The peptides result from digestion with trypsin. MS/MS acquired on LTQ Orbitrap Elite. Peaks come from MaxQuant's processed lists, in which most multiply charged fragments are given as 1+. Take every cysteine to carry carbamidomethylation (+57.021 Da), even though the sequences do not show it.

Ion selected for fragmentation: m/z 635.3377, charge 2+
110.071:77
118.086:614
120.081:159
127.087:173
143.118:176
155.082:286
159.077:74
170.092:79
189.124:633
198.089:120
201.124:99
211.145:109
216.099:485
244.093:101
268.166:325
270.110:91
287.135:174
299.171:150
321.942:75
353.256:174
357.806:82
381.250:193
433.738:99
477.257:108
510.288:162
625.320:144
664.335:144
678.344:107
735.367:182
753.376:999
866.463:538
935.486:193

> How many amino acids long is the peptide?
Residues: 13.

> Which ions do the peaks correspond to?
118.086 is y1, 127.087 is a2, 155.082 is b2, 189.124 is y2, 198.089 is internal SQ-H2O, 201.124 is internal LS, 211.145 is internal PL, 216.099 is internal SQ, 244.093 is internal DGA, 268.166 is b3, 287.135 is internal SQA, 299.171 is y3-H2O, 353.256 is a4, 381.250 is b4, 510.288 is b5, 625.320 is b6, 664.335 is b7-H2O, 735.367 is b8-H2O, 753.376 is b8, 866.463 is b9, 935.486 is b10-H2O

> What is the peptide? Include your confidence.
GPLLEDGALSQAV (firm)

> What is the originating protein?
Protein FAM98A (FAM98A, Q8NCA5), residues 21 to 33.